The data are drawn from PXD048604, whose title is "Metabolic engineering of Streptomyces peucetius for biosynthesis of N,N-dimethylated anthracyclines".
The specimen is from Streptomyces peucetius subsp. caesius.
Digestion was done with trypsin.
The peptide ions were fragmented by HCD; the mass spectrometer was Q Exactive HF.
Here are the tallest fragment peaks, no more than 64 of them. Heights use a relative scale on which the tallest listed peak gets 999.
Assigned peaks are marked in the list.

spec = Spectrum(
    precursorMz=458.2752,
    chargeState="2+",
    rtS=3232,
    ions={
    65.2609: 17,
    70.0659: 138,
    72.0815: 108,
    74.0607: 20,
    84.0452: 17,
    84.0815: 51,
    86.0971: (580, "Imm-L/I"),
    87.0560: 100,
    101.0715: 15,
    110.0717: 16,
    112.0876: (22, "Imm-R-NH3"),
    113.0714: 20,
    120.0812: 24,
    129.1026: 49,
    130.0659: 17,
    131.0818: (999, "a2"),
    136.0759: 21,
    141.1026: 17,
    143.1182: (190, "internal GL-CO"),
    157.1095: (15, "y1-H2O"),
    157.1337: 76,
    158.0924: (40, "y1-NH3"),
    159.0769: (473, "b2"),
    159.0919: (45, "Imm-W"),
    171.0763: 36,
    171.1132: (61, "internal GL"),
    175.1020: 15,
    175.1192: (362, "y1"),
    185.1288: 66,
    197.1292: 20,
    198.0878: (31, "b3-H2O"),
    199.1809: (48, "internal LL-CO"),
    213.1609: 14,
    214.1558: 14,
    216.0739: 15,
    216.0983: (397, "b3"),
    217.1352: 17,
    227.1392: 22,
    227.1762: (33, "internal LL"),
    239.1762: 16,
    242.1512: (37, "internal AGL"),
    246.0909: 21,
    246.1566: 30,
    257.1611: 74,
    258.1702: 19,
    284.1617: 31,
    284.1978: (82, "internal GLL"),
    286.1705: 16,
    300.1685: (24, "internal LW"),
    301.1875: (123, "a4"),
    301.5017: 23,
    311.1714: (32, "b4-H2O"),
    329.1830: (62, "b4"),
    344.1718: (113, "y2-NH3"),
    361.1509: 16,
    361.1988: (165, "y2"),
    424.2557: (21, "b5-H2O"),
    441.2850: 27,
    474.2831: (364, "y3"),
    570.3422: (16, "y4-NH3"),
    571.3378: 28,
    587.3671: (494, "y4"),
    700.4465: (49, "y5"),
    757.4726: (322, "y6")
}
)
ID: SAGLLLWR (0.99)
Chemical formula: C43H70N12O10
Calculated monoisotopic mass: 914.5338 Da
Error: +2.2 ppm
Intensity explained: 81%
Protein match: NUDIX domain-containing protein (OGH68_31500, A0ABY6IEW4)
Organism: Streptomyces peucetius
Observed mass: 914.536 Da
Stretches of unproven order: S1-A2